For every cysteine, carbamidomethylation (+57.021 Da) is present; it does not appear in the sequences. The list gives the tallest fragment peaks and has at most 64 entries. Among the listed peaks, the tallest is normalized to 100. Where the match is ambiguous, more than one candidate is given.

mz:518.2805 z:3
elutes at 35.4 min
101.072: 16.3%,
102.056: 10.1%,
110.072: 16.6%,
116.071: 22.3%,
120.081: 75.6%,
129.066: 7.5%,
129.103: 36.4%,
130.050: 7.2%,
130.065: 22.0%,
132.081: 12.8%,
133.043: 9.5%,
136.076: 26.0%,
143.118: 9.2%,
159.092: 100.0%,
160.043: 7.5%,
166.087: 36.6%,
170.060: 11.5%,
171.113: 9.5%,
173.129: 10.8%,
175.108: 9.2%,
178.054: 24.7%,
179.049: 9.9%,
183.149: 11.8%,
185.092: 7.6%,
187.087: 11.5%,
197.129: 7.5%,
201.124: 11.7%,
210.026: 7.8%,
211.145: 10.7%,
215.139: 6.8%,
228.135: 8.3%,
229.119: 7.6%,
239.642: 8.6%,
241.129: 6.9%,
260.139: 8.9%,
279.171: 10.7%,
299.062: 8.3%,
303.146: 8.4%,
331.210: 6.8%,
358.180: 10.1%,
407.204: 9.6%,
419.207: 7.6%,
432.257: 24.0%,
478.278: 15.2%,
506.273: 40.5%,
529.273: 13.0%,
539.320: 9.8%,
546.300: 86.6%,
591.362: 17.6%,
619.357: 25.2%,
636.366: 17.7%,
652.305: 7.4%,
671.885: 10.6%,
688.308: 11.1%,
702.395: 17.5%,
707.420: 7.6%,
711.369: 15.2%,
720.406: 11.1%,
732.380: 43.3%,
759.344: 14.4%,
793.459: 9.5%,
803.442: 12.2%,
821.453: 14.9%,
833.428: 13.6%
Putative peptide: YRSVITTWNTRVG (secure, 99%)
PTMs: none
Explained intensity: 48%
Cleavages seen: 9 of 12
Termini: one end was not made by the enzyme
Interpreted peaks:
136.076 immonium Y
159.092 immonium W
175.108 y(2)
197.129 internal-IT-H2O
215.139 internal-IT
303.146 b(2)-NH3
331.210 y(3)
358.180 y(6)-NH3^2
407.204 b(3)
432.257 y(4)
478.278 a(4)
506.273 b(4)
529.273 y(5)-NH3
546.300 y(5)
591.362 a(5)
619.357 b(5)
702.395 b(6)-H2O
720.406 b(6)
732.380 y(6)
793.459 a(7)
803.442 b(7)-H2O
821.453 b(7)
833.428 y(7)

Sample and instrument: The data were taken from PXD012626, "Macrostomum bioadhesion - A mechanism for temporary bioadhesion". Organism(s): Macrostomum lignano. Recorded for this sample: strain: DV1; material: tail tissue; extract: deglycosylated. Proteolysis: Lys-N. Which instrument and fragmentation? Q Exactive and HCD.